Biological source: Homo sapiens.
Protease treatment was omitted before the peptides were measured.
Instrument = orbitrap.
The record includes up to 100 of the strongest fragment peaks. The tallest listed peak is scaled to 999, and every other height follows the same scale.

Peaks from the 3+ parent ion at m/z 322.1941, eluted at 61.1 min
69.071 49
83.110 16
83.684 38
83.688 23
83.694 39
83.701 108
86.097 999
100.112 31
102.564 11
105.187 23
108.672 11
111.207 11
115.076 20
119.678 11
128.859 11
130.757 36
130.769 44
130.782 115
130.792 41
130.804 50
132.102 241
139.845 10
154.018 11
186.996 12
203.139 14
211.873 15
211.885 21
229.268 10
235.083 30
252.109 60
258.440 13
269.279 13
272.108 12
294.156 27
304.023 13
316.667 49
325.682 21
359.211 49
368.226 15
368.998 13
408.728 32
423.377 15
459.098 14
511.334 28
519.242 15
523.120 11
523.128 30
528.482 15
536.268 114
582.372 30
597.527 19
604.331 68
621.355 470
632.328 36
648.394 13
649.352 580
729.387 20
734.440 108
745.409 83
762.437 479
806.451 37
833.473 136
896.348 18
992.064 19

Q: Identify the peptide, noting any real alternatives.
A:
  NHARGILAI	high

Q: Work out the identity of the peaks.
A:
immonium L/I 86.097
y1 132.102
y2 203.139
b2-NH3 235.083
b2 252.109
b6-NH3++ 316.667
b8-NH3++ 408.728
b5-NH3 519.242
b5 536.268
a6 621.355
b6-NH3 632.328
b6 649.352
a7 734.440
b7-NH3 745.409
b7 762.437
b8 833.473

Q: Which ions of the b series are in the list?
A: b2, b5, b6, b7 and b8.